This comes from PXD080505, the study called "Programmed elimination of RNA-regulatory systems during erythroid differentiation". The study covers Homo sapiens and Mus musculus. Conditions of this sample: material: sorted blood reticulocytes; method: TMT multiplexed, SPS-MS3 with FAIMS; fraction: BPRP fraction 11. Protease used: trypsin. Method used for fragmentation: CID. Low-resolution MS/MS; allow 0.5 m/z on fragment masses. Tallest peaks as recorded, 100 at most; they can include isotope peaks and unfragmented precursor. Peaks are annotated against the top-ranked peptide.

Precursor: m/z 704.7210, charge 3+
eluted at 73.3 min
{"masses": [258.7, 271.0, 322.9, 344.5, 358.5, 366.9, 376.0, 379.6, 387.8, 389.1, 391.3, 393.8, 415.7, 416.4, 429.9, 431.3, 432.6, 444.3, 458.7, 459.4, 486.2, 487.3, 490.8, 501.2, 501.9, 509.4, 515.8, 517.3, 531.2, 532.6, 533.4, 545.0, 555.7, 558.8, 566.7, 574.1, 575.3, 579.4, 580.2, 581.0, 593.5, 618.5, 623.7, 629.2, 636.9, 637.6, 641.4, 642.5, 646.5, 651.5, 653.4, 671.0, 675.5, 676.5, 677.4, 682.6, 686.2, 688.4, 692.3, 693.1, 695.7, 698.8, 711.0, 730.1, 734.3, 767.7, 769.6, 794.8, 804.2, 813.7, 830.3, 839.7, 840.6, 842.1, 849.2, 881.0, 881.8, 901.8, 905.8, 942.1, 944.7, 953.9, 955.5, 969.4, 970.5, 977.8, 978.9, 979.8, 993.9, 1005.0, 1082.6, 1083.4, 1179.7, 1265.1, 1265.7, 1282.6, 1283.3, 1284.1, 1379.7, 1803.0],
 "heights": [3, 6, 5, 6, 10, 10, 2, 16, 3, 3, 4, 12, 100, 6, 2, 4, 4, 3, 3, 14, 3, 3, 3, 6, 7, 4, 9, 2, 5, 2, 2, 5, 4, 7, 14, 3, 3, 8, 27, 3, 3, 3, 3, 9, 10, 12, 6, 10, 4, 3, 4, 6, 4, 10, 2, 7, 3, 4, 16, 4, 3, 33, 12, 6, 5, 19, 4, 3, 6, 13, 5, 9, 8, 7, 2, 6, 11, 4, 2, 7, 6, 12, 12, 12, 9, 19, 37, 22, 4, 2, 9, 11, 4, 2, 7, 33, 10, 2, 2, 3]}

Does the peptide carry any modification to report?
Yes. On the peptide: a TMT 6/10/11-plex tag on the N-terminus and a TMT 6/10/11-plex tag on K1.

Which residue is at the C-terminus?
R (arginine).

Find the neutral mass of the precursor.
Using (m/z − 1.00728) × 3, the mass is 2111.141 Da.

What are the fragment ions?
579.4 [y4] | 692.3 [y5 +L] | 839.7 [y6 +F] | 1082.6 [y8 +EN] | 1282.6 [y10 +SL] | 358.5 [b3^2+ +[TMT6plex]-K[TMT6plex]GA] | 415.7 [b4^2+ +D] | 459.4 [b5^2+ +S] | 515.8 [b6^2+ +L] | 580.2 [b7^2+ +E] | 637.6 [b8^2+ +N] | 711.0 [b9^2+ +F] | 767.7 [b10^2+ +L] | 969.4 [b13^2+ +FQE] | 1379.7 [y11-18] | 698.8 [precursor-18^3+] | 693.1 [y5 isotope]

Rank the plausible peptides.
[TMT6plex]-K[TMT6plex]GADSLENFLFQER [99%]